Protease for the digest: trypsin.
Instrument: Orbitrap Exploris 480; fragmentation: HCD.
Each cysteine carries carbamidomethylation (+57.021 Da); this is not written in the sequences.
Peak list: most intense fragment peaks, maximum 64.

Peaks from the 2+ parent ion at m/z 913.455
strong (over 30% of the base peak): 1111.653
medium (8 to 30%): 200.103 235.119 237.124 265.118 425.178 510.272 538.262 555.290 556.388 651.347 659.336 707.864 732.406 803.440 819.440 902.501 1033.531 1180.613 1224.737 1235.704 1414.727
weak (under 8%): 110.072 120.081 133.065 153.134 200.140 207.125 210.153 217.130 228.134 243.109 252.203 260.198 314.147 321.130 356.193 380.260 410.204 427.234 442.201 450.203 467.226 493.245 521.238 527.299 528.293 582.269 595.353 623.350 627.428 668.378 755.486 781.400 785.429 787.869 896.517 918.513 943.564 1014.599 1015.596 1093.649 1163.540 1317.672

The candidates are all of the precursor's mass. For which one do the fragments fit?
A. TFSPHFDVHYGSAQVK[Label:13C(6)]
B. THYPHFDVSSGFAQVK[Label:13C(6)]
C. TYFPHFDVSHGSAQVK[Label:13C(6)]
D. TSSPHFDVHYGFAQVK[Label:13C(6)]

Option: C; peptide: TYFPHFDVSHGSAQVK[Label:13C(6)]. b and y ions that find a matching peak: 6 for A, 4 for B, 16 for C and 4 for D.

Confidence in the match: 0.99
Marked peaks: {"153.134": "y(1)", "252.203": "y(2)", "380.260": "y(3)", "595.353": "y(6)", "732.406": "y(7)", "819.440": "y(8)", "918.513": "y(9)", "1033.531": "y(10)", "1180.613": "y(11)", "1317.672": "y(12)", "659.336": "y(12)++", "1414.727": "y(13)", "707.864": "y(13)++", "781.400": "y(14)++", "265.118": "b(2)", "787.869": "b(14)++", "237.124": "a(2)", "110.072": "immonium H", "120.081": "immonium F"}